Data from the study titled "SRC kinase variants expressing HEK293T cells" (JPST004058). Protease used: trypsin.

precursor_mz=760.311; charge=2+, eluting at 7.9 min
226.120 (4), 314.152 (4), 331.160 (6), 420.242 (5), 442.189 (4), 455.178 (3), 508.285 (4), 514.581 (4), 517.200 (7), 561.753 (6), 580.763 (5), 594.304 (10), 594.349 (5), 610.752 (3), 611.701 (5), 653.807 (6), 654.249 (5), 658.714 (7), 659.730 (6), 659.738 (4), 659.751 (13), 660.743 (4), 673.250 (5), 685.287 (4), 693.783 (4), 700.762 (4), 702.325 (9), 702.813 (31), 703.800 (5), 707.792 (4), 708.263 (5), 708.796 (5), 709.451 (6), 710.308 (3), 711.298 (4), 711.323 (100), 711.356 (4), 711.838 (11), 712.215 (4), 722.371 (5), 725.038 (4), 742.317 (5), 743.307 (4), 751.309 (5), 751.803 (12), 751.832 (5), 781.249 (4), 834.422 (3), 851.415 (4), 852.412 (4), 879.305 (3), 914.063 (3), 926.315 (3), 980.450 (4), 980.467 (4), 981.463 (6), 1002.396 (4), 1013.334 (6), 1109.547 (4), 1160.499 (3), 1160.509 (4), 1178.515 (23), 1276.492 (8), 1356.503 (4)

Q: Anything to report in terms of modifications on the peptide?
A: Yes, report phosphorylation on S3.

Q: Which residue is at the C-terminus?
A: K (lysine).

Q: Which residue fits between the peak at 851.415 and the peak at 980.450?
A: Spacing 129.035 -> glutamate (E), residue mass 129.043.

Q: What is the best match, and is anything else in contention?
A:
1) DKS[+79.9663]EEEQSSSSVK (prob. 99%)

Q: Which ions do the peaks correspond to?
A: parent-H3PO4^2 at 711.323; y11-H3PO4 at 1178.515; parent-NH3^2 at 751.803; y6 at 594.304; y11 at 1276.492; b8 at 1013.334; y12-H3PO4^2 at 653.807; y7 at 722.371; parent-H2O^2 at 751.309; y4 at 420.242; b9-H3PO4 at 1002.396; b2-H2O at 226.120; y8+i at 852.412; b4-H3PO4 at 442.189; y12-H2O^2 at 693.783; y8 at 851.415; b12-NH3 at 1356.503; y9 at 980.450; b7 at 926.315

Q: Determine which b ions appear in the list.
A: b7 and b8.

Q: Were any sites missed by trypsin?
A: Missed cleavages: 1; C-terminal to K2.